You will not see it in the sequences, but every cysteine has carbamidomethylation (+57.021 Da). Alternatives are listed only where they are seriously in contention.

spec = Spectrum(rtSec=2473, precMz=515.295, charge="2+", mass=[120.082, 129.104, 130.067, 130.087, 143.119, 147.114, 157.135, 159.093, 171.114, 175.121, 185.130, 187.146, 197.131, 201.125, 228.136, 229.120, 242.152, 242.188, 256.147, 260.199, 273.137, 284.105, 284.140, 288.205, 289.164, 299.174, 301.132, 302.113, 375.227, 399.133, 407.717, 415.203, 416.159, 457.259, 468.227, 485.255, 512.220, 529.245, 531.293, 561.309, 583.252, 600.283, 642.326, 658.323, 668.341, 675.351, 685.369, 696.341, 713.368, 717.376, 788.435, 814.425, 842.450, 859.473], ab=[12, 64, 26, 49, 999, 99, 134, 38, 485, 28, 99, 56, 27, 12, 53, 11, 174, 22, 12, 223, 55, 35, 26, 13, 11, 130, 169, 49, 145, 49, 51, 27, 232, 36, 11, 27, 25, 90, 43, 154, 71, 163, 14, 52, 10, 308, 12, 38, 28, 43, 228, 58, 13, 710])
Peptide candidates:
#1 AVALNWDIK: secure
Calculated monoisotopic mass: 1028.5655 Da
From protein: DNA fragmentation factor subunit alpha (DFFA, O00273)
Location: 272-280
Organism: Homo sapiens
Labelled peaks:
147.114	y1
260.199	y2
375.227	y3
561.309	y4
675.351	y5
788.435	y6
859.473	y7
171.114	b2
242.152	b3
129.104	y1-18
130.087	y1-17
242.188	y2-18
658.323	y5-17
842.450	y7-17
143.119	a2
157.135	internal AL-28
185.130	internal AL
201.125	internal DI-28
228.136	internal LN
229.120	internal DI
273.137	internal NW-28
299.174	internal ALN
301.132	internal NW
415.203	internal WDI
416.159	internal NWD
485.255	internal ALNW
529.245	internal LNWD
159.093	imm. W

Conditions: Sample from Homo sapiens. Note that fragmentation was by HCD.